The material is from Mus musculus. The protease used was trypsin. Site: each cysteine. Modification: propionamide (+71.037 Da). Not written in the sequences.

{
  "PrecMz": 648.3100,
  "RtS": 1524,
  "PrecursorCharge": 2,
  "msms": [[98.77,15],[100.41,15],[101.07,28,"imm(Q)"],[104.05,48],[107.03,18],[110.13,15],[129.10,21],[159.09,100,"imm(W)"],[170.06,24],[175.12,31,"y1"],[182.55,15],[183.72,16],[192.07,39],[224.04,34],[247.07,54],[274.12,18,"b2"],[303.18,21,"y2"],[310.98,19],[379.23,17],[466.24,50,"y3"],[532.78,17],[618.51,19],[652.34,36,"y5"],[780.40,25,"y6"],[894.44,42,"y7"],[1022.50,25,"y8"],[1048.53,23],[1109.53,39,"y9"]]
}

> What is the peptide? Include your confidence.
WSQNQSVYQR
Match probability: 99%

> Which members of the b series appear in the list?
b2.

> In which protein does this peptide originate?
RNA/RNP complex-1-interacting phosphatase (Dusp11, Q6NXK5), residues 267 to 276.

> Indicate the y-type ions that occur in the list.
y1, y2, y3, y5, y6, y7, y8 and y9.